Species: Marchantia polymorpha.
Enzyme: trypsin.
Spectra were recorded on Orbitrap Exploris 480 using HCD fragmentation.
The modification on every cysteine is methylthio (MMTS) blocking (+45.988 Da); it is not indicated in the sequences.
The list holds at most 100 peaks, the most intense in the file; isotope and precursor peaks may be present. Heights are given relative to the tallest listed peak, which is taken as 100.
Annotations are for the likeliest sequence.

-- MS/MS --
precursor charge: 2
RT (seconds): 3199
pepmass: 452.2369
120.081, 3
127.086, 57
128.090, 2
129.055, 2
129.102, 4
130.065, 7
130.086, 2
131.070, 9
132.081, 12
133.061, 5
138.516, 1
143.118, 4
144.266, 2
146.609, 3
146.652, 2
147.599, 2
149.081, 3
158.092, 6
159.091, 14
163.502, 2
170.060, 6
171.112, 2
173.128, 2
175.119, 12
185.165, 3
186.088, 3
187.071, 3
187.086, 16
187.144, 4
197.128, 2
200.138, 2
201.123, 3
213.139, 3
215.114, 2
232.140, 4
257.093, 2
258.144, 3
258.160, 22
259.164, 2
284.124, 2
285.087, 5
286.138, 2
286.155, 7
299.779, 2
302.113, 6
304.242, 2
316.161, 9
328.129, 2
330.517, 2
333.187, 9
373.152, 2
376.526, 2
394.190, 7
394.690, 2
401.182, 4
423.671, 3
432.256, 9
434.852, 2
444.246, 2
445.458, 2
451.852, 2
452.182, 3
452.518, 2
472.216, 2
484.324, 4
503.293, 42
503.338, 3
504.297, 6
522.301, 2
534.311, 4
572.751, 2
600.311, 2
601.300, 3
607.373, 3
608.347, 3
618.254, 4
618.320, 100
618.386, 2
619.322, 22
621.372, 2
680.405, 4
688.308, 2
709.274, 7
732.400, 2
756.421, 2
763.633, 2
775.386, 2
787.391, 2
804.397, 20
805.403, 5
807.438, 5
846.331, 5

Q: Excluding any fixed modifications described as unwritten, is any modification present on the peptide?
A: No, none to report.

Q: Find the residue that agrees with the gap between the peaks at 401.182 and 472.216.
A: The step is 71.034; alanine (A) has residue mass 71.037 and matches it.

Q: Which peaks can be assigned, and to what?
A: [(175.119, "y1"), (232.140, "y2"), (333.187, "y3"), (432.256, "y4"), (503.293, "y5"), (618.320, "y6"), (804.397, "y7"), (286.155, "b2"), (401.182, "b3"), (472.216, "b4"), (158.092, "y1-NH3"), (215.114, "y2-NH3"), (316.161, "y3-NH3"), (600.311, "y6-H2O"), (394.190, "y7-NH3(2+)"), (258.160, "a2"), (143.118, "internal AV-CO"), (171.112, "internal AV"), (173.128, "internal VT-CO"), (187.071, "internal DA"), (201.123, "internal VT"), (258.144, "internal VTG"), (286.138, "internal DAV"), (302.113, "internal WD"), (373.152, "internal WDA"), (159.091, "W immonium"), (259.164, "a2 M+1"), (394.690, "y7-NH3(2+) M+1"), (504.297, "y5 M+1"), (619.322, "y6 M+1"), (805.403, "y7 M+1")]

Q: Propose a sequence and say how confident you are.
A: VWDAVTGR
Reliability: very high

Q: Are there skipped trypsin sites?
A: No site was missed.

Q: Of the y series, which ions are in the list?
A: y1, y2, y3, y4, y5, y6 and y7.